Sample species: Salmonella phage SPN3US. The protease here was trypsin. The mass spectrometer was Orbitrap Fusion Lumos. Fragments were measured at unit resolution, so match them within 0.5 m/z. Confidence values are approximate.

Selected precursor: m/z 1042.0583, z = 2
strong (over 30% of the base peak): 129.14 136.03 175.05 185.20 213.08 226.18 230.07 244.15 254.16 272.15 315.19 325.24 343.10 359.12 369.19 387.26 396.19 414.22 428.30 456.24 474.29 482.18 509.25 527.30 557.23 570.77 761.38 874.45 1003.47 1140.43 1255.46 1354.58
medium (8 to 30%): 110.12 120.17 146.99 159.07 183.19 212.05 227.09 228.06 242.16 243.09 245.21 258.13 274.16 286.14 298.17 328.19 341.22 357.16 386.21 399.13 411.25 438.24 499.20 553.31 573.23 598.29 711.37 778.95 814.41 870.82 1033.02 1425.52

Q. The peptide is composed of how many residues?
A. It has 20 residues.

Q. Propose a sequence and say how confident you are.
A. LGTALAMAVDHEIGMVSLVR
Reliability: 0.99

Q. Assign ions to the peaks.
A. 1140.43 is y10, 1255.46 is y11, 244.15 is a3, 1003.47 is y9, 874.45 is y8, 343.10 is b4, 761.38 is y7, 175.05 is y1, 527.30 is b6, 509.25 is b6-H2O, 570.77 is y10^2+, 474.29 is y4, 369.19 is y3-H2O, 456.24 is b5, 387.26 is y3, 315.19 is a4, 1354.58 is y12, 254.16 is b3-H2O, 272.15 is b3, 870.82 is y16^2+, 711.37 is b8-H2O, 814.41 is y15^2+, 438.24 is b5-H2O, 1033.02 is prec-H2O^2+, 778.95 is y14^2+, 573.23 is y5, 274.16 is y2, 110.12 is Imm-H, 499.20 is a6